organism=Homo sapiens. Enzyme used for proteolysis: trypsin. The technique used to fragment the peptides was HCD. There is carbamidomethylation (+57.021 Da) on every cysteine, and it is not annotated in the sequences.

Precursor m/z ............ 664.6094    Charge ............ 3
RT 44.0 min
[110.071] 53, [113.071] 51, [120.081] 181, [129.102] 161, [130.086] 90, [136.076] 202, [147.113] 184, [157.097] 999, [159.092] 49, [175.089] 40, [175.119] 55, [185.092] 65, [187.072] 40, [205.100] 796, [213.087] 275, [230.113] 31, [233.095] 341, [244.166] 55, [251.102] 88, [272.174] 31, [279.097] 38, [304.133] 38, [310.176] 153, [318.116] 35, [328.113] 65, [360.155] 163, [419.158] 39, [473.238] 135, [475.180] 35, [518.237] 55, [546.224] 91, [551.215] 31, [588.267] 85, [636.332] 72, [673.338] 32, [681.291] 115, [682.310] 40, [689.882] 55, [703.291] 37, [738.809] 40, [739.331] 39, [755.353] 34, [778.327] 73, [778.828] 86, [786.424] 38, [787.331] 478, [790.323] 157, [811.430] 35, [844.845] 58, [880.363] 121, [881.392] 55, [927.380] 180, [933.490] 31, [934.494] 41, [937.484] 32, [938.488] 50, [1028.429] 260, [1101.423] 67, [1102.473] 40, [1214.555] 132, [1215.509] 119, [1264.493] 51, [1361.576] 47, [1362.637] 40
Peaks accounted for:
- 110.071: imm(H)
- 120.081: imm(F)
- 129.102: y1-H2O
- 130.086: y1-NH3
- 136.076: imm(Y)
- 147.113: y1
- 159.092: imm(W)
- 185.092: DP-CO internal
- 187.072: AD internal
- 205.100: a2
- 213.087: DP internal
- 233.095: b2
- 251.102: DY-CO internal
- 279.097: DY internal
- 304.133: b3
- 310.176: y2
- 328.113: DPD internal
- 360.155: PDF internal
- 419.158: b4
- 473.238: y3
- 475.180: DPDF internal
- 588.267: y4
- 681.291: y10++
- 703.291: y5
- 738.809: y11++
- 778.327: y12-H2O++
- 778.828: y12-H2O++ M+1
- 787.331: y12++
- 790.323: y6
- 844.845: y13++
- 880.363: y14++
- 927.380: y7
- 1028.429: y8
- 1361.576: y10
Peptide candidates:
1) TMADPDFWTHSDDYYK, very high
PTMs: none; Explained intensity: 67%; Bonds covered: 13 of 15; Taxon: Homo sapiens; Observed mass: 1990.806 Da